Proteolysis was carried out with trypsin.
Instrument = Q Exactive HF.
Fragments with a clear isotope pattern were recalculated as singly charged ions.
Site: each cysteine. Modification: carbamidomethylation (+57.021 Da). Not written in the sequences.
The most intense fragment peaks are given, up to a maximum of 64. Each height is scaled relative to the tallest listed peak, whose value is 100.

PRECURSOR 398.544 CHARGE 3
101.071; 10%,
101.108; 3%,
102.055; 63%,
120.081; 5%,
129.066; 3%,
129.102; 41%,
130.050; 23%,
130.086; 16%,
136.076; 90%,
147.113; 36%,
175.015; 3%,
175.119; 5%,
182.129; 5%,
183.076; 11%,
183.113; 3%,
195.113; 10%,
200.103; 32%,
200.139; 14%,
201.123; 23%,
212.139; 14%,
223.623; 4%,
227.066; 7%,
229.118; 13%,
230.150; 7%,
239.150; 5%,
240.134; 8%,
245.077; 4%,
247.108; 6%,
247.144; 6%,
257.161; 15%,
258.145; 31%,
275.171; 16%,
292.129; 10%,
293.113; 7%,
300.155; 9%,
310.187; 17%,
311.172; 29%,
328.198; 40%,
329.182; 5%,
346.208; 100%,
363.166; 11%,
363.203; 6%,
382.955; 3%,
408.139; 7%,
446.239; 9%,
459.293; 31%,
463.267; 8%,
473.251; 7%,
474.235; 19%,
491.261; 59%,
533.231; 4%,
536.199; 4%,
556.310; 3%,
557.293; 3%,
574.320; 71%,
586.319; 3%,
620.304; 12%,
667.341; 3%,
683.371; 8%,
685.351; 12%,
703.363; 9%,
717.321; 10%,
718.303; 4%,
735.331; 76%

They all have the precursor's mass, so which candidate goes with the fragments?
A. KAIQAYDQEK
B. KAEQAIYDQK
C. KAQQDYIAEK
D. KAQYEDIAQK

Option D, KAQYEDIAQK.

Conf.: very high, 99%
Assigned peaks: 101.071 immonium Q, 101.108 a(1), 102.055 immonium E, 129.102 y(1)-H2O, 130.086 y(1)-NH3, 136.076 immonium Y, 147.113 y(1), 182.129 b(2)-H2O, 183.113 b(2)-NH3, 200.103 internal AQ, 200.139 b(2), 201.123 internal DI-CO, 227.066 internal ED-H2O, 229.118 internal DI, 230.150 y(4) 2+, 245.077 internal ED, 257.161 y(2)-H2O, 258.145 y(2)-NH3, 275.171 y(2), 292.129 internal QY, 293.113 internal YE, 300.155 internal DIA, 310.187 b(3)-H2O, 311.172 b(3)-NH3, 328.198 b(3), 329.182 y(3)-NH3, 346.208 y(3), 363.166 internal AQY, 408.139 internal YED, 459.293 y(4), 463.267 a(4), 473.251 b(4)-H2O, 474.235 b(4)-NH3, 491.261 b(4), 536.199 internal QYED, 556.310 y(5)-H2O, 557.293 y(5)-NH3, 574.320 y(5), 620.304 b(5), 685.351 y(6)-H2O, 703.363 y(6), 717.321 b(6)-H2O, 718.303 b(6)-NH3, 735.331 b(6)